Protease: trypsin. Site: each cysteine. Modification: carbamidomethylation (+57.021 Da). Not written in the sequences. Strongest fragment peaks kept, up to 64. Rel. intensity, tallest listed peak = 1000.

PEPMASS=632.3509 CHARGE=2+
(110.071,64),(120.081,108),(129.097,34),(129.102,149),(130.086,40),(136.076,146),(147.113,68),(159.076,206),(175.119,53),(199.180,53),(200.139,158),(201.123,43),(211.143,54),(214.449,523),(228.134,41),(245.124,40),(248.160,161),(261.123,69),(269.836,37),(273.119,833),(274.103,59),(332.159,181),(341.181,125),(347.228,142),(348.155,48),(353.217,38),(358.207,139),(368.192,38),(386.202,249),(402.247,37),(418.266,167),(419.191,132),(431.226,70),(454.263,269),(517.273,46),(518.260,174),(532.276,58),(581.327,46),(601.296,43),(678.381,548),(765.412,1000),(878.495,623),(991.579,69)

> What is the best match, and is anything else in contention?
  TGNLLSPYAVTK	confident, 99%

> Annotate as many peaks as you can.
y_1: 147.113
y_2: 248.160
y_3: 347.228
y_4: 418.266
y_5: 581.327
y_6: 678.381
y_7: 765.412
y_8: 878.495
y_9: 991.579
b_2: 159.076
b_3: 273.119
b_4: 386.202
y_1-H2O: 129.102
y_1-NH3: 130.086
b_4-H2O: 368.192
a_3: 245.124
a_4: 358.207
int. NL-CO: 200.139
int. LS: 201.123
int. NL: 228.134
int. PY: 261.123
int. PYA: 332.159
int. SPY: 348.155
int. SPYA: 419.191
int. PYAV: 431.226
int. PYAVT: 532.276
immonium Y: 136.076

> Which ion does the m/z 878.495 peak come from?
The m/z 878.495 peak is y_8, meaning the last 8 residues (LSPYAVTK), charge 1+.

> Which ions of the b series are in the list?
b2, b3 and b4.

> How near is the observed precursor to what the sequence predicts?
From the calculated m/z, 632.3508, an error of +0.2 ppm follows.